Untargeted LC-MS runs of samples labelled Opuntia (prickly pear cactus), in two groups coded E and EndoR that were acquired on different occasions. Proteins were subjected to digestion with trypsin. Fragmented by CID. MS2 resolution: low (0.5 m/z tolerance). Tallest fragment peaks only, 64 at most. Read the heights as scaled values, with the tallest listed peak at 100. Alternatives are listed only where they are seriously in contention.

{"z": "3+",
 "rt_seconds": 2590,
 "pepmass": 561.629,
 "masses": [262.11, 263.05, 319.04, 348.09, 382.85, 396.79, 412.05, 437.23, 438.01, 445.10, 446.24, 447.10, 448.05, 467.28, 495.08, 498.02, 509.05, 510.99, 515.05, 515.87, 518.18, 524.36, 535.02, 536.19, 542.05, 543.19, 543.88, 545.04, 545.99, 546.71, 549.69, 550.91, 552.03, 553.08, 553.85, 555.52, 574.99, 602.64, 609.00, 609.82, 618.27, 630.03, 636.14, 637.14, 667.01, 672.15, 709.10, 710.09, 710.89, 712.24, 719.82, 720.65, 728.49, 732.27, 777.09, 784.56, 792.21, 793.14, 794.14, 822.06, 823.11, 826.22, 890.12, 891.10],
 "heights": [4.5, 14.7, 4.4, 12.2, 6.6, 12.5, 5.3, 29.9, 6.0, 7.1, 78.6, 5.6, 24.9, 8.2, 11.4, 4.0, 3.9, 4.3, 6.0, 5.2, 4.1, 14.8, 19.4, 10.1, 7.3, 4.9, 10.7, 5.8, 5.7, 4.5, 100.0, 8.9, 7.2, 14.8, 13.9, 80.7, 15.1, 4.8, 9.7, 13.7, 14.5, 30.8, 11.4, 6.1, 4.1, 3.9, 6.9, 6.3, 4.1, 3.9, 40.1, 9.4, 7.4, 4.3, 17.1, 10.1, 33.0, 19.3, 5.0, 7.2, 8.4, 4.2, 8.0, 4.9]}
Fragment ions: 262.11 -> y2, 396.79 -> b7(2+), 445.10 -> b8(2+), 446.24 -> y9(2+), 448.05 -> y4, 524.36 -> b10(2+), 535.02 -> y5, 555.52 -> precursor-H2O(3+), 574.99 -> b11(2+), 618.27 -> b12(2+) or y6-H2O, 636.14 -> y6, 637.14 -> y6 M+1, 719.82 -> y14-H2O(2+), 792.21 -> b7, 793.14 -> b7 M+1
Top candidate: LLDSHLLPSATSGESR
Probability: 0.90
Modifications: none; Elemental formula: C71H119N21O26; Share of listed intensity explained: 43%; Bonds covered: 6 of 15; Order not fixed by the main ion series: L1-L7, S9-A10, G13-E14, S15-R16